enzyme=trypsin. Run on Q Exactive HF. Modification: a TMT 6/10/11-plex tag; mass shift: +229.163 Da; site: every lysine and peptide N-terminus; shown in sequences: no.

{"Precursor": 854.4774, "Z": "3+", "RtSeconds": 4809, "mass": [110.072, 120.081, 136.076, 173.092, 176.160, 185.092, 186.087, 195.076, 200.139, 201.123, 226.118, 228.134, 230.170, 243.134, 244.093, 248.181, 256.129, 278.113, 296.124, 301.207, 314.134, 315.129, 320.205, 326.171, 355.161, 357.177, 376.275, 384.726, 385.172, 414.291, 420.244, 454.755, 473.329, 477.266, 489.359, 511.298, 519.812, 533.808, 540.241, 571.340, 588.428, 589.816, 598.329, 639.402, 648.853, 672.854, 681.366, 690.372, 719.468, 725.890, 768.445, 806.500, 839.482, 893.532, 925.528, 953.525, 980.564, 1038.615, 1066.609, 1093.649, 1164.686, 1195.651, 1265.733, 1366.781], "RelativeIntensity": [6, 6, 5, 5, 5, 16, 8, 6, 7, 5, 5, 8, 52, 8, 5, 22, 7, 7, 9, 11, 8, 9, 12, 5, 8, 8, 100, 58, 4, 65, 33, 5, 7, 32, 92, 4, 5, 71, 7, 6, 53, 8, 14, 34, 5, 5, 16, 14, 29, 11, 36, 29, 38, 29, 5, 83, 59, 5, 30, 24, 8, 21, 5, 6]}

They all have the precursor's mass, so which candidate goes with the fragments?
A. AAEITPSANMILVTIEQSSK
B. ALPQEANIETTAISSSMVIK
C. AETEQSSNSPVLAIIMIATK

Select B (ALPQEANIETTAISSSMVIK). Matched b and y ions per candidate: 3 for A, 19 for B and 3 for C.

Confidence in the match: high
Explained peaks:
173.092: internal-TA
186.087: internal-AN
200.139: internal-NI-CO
201.123: internal-IS
226.118: internal-PQ
228.134: internal-NI
230.170: cleaved tag
243.134: internal-IE
301.207: b1
315.129: internal-EAN
355.161: internal-PQE
357.177: internal-NIE
376.275: y1
414.291: b2
489.359: y2
540.241: internal-PQEAN
588.428: y3
639.402: b4
719.468: y4
768.445: b5
806.500: y5
839.482: b6
893.532: y6
925.528: a7
953.525: b7
980.564: y7
1038.615: a8
1066.609: b8
1093.649: y8
1164.686: y9
1195.651: b9
1265.733: y10
1366.781: y11